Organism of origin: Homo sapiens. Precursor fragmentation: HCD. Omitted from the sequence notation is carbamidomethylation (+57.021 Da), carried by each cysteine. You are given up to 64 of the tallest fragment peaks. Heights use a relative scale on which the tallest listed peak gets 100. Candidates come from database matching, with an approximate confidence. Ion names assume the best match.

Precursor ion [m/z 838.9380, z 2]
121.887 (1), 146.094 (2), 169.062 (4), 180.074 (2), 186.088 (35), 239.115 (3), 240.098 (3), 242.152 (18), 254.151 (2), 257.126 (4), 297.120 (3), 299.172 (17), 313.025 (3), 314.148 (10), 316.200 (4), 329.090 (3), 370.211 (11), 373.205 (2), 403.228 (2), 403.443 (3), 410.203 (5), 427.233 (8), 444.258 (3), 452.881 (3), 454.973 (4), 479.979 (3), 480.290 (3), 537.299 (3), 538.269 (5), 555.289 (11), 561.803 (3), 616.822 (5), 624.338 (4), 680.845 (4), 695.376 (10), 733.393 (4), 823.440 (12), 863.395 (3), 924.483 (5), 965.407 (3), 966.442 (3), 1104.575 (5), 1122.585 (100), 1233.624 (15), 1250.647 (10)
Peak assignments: 480.290 -> y4, 537.299 -> y5 +G, 624.338 -> y6 +S, 695.376 -> y7 +A, 823.440 -> y9 +GA, 924.483 -> y10 +T, 1122.585 -> y12 +PT, 561.803 -> y12++, 1250.647 -> y13 +Q, 186.088 -> b2 +GQ, 299.172 -> b3 +L, 427.233 -> b4 +Q, 555.289 -> b5 +Q, 1104.575 -> y12-H2O, 1233.624 -> y13-NH3, 616.822 -> y13-H2O++, 680.845 -> y14-H2O++, 169.062 -> b2-NH3, 410.203 -> b4-NH3, 538.269 -> b5-NH3, 242.152 -> int(QL), 257.126 -> int(QQ), 370.211 -> int(QLQ)
Putative peptide: GQLQQPTTGAASGGYIK (firm)
Modifications: none; Chemical formula: C72H117N21O25; Precursor error: +5.1 ppm; Share of listed intensity explained: 82%